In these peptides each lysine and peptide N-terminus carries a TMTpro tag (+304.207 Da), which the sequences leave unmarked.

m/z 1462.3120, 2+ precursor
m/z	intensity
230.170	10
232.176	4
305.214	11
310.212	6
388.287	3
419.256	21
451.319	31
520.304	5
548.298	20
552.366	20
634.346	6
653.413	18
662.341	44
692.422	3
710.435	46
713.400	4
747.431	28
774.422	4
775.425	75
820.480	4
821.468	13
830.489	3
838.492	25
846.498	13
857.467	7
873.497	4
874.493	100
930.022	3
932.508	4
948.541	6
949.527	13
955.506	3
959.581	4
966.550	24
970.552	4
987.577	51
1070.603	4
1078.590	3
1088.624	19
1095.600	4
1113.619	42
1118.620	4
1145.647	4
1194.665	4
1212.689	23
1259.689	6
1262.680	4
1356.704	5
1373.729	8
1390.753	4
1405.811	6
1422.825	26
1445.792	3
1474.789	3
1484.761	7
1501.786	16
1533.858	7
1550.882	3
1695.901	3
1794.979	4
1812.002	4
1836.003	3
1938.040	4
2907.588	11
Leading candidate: NENLVITGNNQPIVFQQGTTK
Assignment confidence: very strong, 99%
Elemental formula: C116[13C]14H213N31[15N]4O40
Matched intensity: 89%
Protein: Beta-sarcoglycan (Sgcb, P82349)
Organism: Mus musculus
Observed mass: 2922.609 Da
Stretches of unproven order: P12-I13
Annotation: 451.319 y1 +K | 552.366 y2 +T | 653.413 y3 +T | 710.435 y4 +G | 838.492 y5 +Q | 966.550 y6 +Q | 1113.619 y7 +F | 1212.689 y8 +V | 1422.825 y10 +PI | 1550.882 y11 +Q | 1836.003 y14 +GNN | 419.256 b1 +N | 548.298 b2 +E | 662.341 b3 +N | 775.425 b4 +L | 874.493 b5 +V | 987.577 b6 +I | 1088.624 b7 +T | 1145.647 b8 +G | 1259.689 b9 +N | 1373.729 b10 +N | 1501.786 b11 +Q | 692.422 y4-H2O | 820.480 y5-H2O | 821.468 y5-NH3 | 948.541 y6-H2O | 949.527 y6-NH3 | 1095.600 y7-H2O | 1533.858 y11-NH3 | 857.467 b5-NH3 | 970.552 b6-NH3 | 1356.704 b10-NH3 | 1484.761 b11-NH3 | 520.304 a2 | 634.346 a3 | 747.431 a4 | 846.498 a5 | 959.581 a6 | 310.212 internal PIV | 713.400 internal PIVFQQ | 305.214 whole tag

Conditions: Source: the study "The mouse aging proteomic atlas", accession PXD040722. The sample analysed here came from Mus musculus. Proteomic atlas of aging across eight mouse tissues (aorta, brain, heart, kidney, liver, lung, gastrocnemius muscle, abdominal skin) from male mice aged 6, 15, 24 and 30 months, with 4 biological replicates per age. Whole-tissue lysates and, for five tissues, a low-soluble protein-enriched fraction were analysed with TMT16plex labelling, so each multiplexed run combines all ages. Experimental condition: strain: C57BL/6J; genotype: wild type; mixed in run: ages 6, 15, 24 and 30 months. The protein sample was treated with trypsin for digestion. The experiment used Orbitrap Fusion Lumos as its mass spectrometer.